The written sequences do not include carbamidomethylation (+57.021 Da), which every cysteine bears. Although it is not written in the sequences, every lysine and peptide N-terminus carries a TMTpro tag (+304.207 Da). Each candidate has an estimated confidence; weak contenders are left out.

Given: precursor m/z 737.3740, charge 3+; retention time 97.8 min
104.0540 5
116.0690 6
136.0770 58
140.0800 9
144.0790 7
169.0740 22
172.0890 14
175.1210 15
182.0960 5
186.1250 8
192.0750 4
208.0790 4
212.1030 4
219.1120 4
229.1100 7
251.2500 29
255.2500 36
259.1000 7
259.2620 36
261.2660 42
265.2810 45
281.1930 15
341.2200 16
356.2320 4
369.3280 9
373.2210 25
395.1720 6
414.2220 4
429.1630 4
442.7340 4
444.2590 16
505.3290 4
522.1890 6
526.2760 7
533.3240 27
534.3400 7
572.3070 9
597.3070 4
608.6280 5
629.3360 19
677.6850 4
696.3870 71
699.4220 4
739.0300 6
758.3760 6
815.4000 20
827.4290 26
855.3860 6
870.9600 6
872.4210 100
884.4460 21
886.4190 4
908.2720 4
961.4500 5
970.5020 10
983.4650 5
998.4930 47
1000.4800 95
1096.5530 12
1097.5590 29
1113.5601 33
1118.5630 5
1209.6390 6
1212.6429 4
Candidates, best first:
  EVYMGNVIQGGEGQAPTR | 99%
Calculated monoisotopic mass: 2209.1122 Da; Precursor mass error: -5.4 ppm; Cleavages seen: 15 of 17
Assigned peaks: 872.4210 = y9 | 1000.4800 = y10 | 696.3870 = b3 | 136.0770 = immonium Y | 998.4930 = b6 | 1113.5601 = y11 | 1097.5590 = b7 | 533.3240 = b2 | 827.4290 = b4 | 373.2210 = y3 | 884.4460 = b5 | 815.4000 = y8 | 629.3360 = y6 | 444.2590 = y4 | 341.2200 = int(VIQ) | 175.1210 = y1 | 970.5020 = a6 | 572.3070 = y5 | 758.3760 = y7 | 855.3860 = y9-NH3 | 983.4650 = y10-NH3 | 104.0540 = immonium M | 505.3290 = a2 | 1212.6429 = y12

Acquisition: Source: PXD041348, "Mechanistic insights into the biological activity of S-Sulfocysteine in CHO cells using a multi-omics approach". Taxon: Cricetulus griseus. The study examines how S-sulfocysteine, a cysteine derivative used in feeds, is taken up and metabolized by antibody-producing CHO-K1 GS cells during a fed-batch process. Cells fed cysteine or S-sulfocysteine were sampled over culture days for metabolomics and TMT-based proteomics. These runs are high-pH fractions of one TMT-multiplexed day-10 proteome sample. Digestion protease: trypsin. Run on timsTOF Pro.